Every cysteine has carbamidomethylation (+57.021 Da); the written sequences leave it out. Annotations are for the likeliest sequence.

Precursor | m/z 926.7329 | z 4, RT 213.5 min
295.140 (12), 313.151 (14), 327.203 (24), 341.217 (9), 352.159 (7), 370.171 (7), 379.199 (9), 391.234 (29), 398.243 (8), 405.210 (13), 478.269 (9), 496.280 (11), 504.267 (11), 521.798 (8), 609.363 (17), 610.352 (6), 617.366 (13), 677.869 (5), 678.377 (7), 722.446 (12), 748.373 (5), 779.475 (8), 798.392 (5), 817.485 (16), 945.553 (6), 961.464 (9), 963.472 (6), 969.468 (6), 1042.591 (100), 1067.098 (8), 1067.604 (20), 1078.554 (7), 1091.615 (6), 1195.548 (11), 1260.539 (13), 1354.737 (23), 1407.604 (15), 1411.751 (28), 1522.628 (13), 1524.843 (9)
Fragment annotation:
405.210  y3
617.366  y5
817.485  y7
945.553  y8
1042.591  y9
521.798  y9²⁺
1354.737  y12
677.869  y12²⁺
1411.751  y13
1524.843  y14
1067.098  y20²⁺
327.203  b3
398.243  b4
1078.554  b10
798.392  b8-H2O
961.464  b9-H2O
295.140  int. PSQ-H2O
313.151  int. PSQ
370.171  int. GPSQ
496.280  int. PPTTV
609.363  int. PPTTVI
678.377  y12²⁺ iso1
1067.604  y20²⁺ iso1
Ranked matches:
#1 NVIATETSYVTGSTM[Oxidation]PPTTVILGPSQPQSLIVTER (90%)
Modifications: oxidation on M15
Elemental formula: C161H267N41O56S
Theoretical neutral mass: 3702.9026 Da
Error: -0.0 ppm
Explained intensity: 68%
Bonds covered: 12 of 34
Protein's organism: Homo sapiens
Order not shown by the fragments: N1-I3, T5-V10, T11-M15, P16-I21, P24-Q26, S29-L30, I31-V32, T33-R35

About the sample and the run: Species: Homo sapiens. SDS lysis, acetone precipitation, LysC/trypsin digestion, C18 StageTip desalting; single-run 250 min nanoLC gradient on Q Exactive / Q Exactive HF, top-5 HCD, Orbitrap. Sample details: material: cell line; strain: OVKATE. The protease here was trypsin. The spectra were recorded with HCD fragmentation.